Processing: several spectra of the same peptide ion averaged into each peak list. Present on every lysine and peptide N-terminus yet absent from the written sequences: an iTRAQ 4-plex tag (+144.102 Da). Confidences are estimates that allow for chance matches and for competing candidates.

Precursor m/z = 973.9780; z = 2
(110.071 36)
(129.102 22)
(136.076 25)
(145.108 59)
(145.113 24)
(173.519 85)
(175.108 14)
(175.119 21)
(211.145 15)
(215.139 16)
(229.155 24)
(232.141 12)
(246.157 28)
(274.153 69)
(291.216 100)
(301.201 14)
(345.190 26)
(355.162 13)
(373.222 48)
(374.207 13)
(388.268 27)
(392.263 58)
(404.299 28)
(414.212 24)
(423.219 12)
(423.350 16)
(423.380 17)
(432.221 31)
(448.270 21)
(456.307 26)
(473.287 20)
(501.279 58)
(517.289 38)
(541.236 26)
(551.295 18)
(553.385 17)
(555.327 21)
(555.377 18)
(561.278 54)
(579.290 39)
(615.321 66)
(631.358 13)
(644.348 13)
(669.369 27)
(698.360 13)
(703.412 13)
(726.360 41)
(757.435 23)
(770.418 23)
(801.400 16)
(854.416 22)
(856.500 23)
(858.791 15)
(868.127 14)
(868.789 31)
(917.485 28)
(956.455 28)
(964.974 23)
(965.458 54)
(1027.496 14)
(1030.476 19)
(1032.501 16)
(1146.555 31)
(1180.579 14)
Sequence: EVQNWNDFTNYTK
Confidence in the match: 0.99
Modified residues: only the fixed ones | Molecular formula: C82[13C]6H127N21[15N]2O27 | Calculated monoisotopic mass: 1945.9414 Da | Intensity explained: 43% | Order not shown by the fragments: none
Fragment matches: 136.076 [immonium Y] | 145.108 [cleaved tag] | 246.157 [a1] | 274.153 [b1] | 291.216 [y1] | 373.222 [b2] | 392.263 [y2] | 473.287 [a3] | 501.279 [b3] | 555.327 [y3] | 615.321 [b4] | 669.369 [y4] | 770.418 [y5] | 801.400 [b5] | 917.485 [y6] | 964.974 [precursor-H2O^2] | 965.458 [precursor-NH3^2] | 1030.476 [b7] | 1032.501 [y7] | 1146.555 [y8]

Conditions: The biological source of the sample is Plasmodium falciparum. For these spectra the fragmentation method was HCD.